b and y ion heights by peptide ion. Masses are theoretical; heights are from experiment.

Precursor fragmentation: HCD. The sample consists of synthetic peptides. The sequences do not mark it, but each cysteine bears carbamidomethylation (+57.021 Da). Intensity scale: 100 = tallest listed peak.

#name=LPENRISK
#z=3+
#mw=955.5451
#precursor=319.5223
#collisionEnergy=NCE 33
Peak m/z  Relative intensity  label
746.4155  100  y(6)
617.3729  68  y(5)
234.1448  21  y(2)
147.1128  18  y(1)
422.2378  16  y(7)++
373.7114  15  y(6)++
347.2289  7  y(3)
610.3307  7  b(5)
309.1901  6  y(5)++
503.3300  6  y(4)
305.6690  4  b(5)++
211.1441  2  b(2)
$$$$

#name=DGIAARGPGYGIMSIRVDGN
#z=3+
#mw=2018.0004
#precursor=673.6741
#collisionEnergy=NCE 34
Peak m/z  Relative intensity  label
760.3948  100  y(7)
867.4412  93  y(17)++
891.4353  91  y(8)
1015.4955  70  b(11)
673.3628  52  y(6)
286.1397  43  b(3)
133.0608  40  y(1)
173.0557  25  b(2)
560.2787  25  y(5)
730.3718  24  b(15)++
831.9227  23  y(16)++
1128.5796  21  b(12)
508.2514  17  b(11)++
795.4108  17  b(9)
915.4700  14  b(18)++
190.0822  13  y(2)
584.3151  13  b(6)
796.4041  13  y(15)++
808.4223  13  b(16)++
958.4741  13  b(10)
1061.5408  12  y(10)
357.1768  10  b(4)
641.3365  9  b(7)
446.2213  8  y(8)++
404.1776  6  y(4)
1004.5193  6  y(9)
305.1092  5  y(3)
857.9565  5  b(17)++
564.7935  4  b(12)++
479.7407  3  b(10)++
738.3893  3  b(8)
923.9833  3  y(18)++
943.9807  3  b(19)++
428.2140  2  b(5)
531.2740  1  y(10)++
$$$$

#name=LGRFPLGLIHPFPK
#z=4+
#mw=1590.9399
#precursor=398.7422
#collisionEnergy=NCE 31
Peak m/z  Relative intensity  label
244.1656  100  y(2)
488.2867  75  y(4)
474.2823  63  b(4)
286.1712  56  b(5)++
454.7713  40  y(8)++
493.6259  38  y(13)+++
327.2139  32  b(3)
313.1765  26  y(5)++
854.5247  26  b(8)
741.4406  25  b(7)
391.2340  23  y(3)
625.3456  22  y(5)
244.6470  18  y(4)++
147.1128  16  y(1)
738.4297  16  y(6)
237.6448  13  b(4)++
369.7185  13  y(6)++
571.3351  10  b(5)
171.1128  9  b(2)
511.3133  8  y(9)++
908.5353  8  y(8)
371.2239  7  b(7)++
426.2605  6  y(7)++
967.6088  4  b(9)
342.7132  3  b(6)++
373.5622  3  y(10)+++
427.7660  3  b(8)++
552.8375  2  b(10)++
559.8397  2  y(10)++
684.4191  2  b(6)
851.5138  2  y(7)
1021.6193  1  y(9)
$$$$

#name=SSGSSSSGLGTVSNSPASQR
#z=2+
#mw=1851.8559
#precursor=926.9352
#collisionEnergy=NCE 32
Peak m/z  Relative intensity  label
1103.5439  100  y(11)
846.4064  72  y(8)
558.2994  38  y(5)
1273.6495  33  y(13)
945.4749  31  y(9)
645.3315  25  y(6)
1046.5225  25  y(10)
1360.6815  25  y(14)
1216.6281  17  y(12)
759.3744  16  y(7)
1447.7135  15  y(15)
390.2096  11  y(3)
175.1190  9  y(1)
303.1775  6  y(2)
319.1248  6  b(4)
232.0928  5  b(3)
750.3264  5  b(9)
1534.7456  5  y(16)
175.0713  4  b(2)
406.1569  4  b(5)
461.2467  3  y(4)
493.1889  2  b(6)
637.2424  2  b(8)
807.3479  2  b(10)
908.3956  2  b(11)
1007.4640  2  b(12)
1621.7776  2  y(17)
580.2209  1  b(7)
$$$$

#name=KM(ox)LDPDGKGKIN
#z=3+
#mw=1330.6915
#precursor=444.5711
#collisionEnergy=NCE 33
Peak m/z  Relative intensity  label
414.7323  100  y(8)++
504.2487  58  b(4)
308.6925  49  y(6)++
133.0608  43  y(1)
431.2613  24  y(4)
616.3777  16  y(6)
731.4046  14  y(7)
246.1448  11  y(2)
716.3284  9  b(6)
276.1376  8  b(2)
828.4574  8  y(8)
195.1145  6  b(3)++
366.2060  6  y(7)++
472.2458  6  y(9)++
543.7842  5  b(10)++
280.1818  4  y(5)++
389.2217  4  b(3)
601.3014  4  b(5)
602.3055  4  y(11)++
559.3562  3  y(5)
252.6280  2  b(4)++
301.1544  2  b(5)++
374.2398  2  y(3)
528.7878  2  y(10)++
$$$$

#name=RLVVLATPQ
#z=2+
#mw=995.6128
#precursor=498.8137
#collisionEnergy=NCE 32
Peak m/z  Relative intensity  label
244.1292  100  y(2)
753.4981  45  b(7)
147.0764  24  y(1)
652.4504  16  b(6)
581.4133  11  b(5)
468.3293  6  b(4)
345.1768  5  y(3)
369.2609  2  b(3)
$$$$

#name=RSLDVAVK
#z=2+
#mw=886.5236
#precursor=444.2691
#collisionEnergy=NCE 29
Peak m/z  Relative intensity  label
642.3569  100  b(6)
147.1128  49  y(1)
472.2514  45  b(4)
741.4254  41  b(7)
571.3198  38  b(5)
246.1812  20  y(2)
416.2867  14  y(4)
317.2183  5  y(3)
321.6821  5  b(6)++
286.1635  2  b(5)++
731.4298  2  y(7)
$$$$

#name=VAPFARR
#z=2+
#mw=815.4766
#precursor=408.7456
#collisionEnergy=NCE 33
Peak m/z  Relative intensity  label
323.6928  100  y(5)++
359.2114  34  y(6)++
175.1190  23  y(1)
646.3784  19  y(5)
171.1128  9  b(2)
549.3256  8  y(4)
402.2572  4  y(3)
717.4155  4  y(6)
642.3722  3  b(6)
275.1664  2  y(4)++
$$$$

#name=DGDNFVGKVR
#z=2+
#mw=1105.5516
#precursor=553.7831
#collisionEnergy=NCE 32
Peak m/z  Relative intensity  label
459.3038  100  y(4)
558.3722  89  y(5)
705.4406  39  y(6)
496.2696  35  y(9)++
410.2454  31  y(7)++
175.1190  26  y(1)
549.1940  23  b(5)
274.1874  20  y(2)
288.0826  20  b(3)
819.4835  19  y(7)
402.1255  18  b(4)
173.0557  16  b(2)
467.7589  15  y(8)++
402.2823  7  y(3)
353.2239  6  y(6)++
934.5105  5  y(8)
932.4472  4  b(9)
648.2624  3  b(6)
279.6897  1  y(5)++
$$$$

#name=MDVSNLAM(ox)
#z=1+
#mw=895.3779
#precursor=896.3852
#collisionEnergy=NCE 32
Peak m/z  Relative intensity  label
166.0532  100  y(1)
237.0903  88  y(2)
660.3021  61  b(6)
247.0747  60  b(2)
346.1431  42  b(3)
350.1744  22  y(3)
731.3392  21  b(7)
547.2181  16  b(5)
$$$$

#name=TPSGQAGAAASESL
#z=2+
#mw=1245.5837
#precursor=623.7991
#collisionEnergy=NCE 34
Peak m/z  Relative intensity  label
219.1339  100  y(2)
132.1019  43  y(1)
741.3526  42  b(9)
670.3155  40  b(8)
812.3897  24  b(10)
471.2198  14  b(5)
542.2569  12  b(6)
599.2784  10  b(7)
899.4218  8  b(11)
199.1077  6  b(2)
1028.4644  5  b(12)
343.1612  4  b(4)
348.1765  3  y(3)
$$$$